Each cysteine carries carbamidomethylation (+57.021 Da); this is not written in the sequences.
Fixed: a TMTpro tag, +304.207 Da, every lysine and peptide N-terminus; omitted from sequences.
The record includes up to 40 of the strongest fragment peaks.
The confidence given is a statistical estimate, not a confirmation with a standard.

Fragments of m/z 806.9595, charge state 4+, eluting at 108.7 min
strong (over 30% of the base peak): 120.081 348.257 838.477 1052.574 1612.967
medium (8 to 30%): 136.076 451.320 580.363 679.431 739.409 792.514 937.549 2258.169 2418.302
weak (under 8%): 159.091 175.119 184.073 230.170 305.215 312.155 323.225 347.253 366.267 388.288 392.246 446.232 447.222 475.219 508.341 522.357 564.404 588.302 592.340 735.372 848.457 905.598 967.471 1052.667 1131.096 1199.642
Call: TWFVVDFVSSIPVDYIFLIVEK (99%)
PTMs: only the fixed ones
Error: +0.6 ppm
Organism: Rattus norvegicus
Observed mass: 3223.809 Da
Residues the ladder does not order: T1-W2, V8-I16
Fragment annotation:
- imm F, 120.081
- imm Y, 136.076
- imm W, 159.091
- whole tag, 305.215
- internal PVD, 312.155
- y1, 451.320
- internal PVDY, 475.219
- y2, 580.363
- internal PVDYI, 588.302
- b2, 592.340
- y3, 679.431
- internal PVDYIF, 735.372
- b3, 739.409
- y4, 792.514
- b4, 838.477
- y5, 905.598
- b5, 937.549
- b6, 1052.574
- y6, 1052.667
- b7, 1199.642

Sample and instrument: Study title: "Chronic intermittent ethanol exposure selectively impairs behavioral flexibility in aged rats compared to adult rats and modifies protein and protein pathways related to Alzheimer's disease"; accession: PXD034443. The biological source of the sample is Rattus norvegicus. Proteolysis was carried out with trypsin. Acquired on Q Exactive HF.